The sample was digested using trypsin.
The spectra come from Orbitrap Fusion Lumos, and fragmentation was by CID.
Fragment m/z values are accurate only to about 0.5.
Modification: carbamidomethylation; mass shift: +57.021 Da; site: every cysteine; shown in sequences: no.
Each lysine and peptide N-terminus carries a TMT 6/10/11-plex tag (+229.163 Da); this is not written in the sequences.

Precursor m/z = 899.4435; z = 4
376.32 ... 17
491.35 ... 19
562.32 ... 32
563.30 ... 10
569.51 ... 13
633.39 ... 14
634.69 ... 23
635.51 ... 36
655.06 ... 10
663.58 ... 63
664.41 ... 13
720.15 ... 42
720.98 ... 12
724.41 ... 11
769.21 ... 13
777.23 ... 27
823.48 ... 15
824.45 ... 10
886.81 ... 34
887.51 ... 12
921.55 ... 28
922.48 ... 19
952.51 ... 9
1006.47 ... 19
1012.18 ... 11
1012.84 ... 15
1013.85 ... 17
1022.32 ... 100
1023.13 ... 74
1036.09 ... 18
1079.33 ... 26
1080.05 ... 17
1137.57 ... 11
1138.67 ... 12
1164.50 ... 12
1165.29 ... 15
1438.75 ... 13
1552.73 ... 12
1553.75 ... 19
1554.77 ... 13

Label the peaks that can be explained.
376.32 is y1 | 491.35 is y2 | 562.32 is y3 | 633.39 is y4 | 921.55 is y6 | 886.81 is y14++ | 1022.32 is y17++ | 1079.33 is y18++ | 724.41 is b4 | 823.48 is b5 | 952.51 is b6 | 1137.57 is b8 | 569.51 is b8++ | 663.58 is b10++ | 1438.75 is b11 | 720.15 is b11++ | 1164.50 is y20++ or b20-H2O++ | 1552.73 is b12 or b27++ | 563.30 is y3 isotope | 824.45 is b5 isotope | 922.48 is y6 isotope

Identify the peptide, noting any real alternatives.
TETYVEANMGLNPSSPNDPVTNICQAADK
Confidence: almost certain, 99%

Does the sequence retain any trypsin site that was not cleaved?
No missed sites.

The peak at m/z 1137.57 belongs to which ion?
Assignment for m/z 1137.57: b8, i.e. the first 8 residues (TETYVEAN), charge 1+.

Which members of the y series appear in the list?
y1, y2, y3, y4, y6, y14, y17 and y18.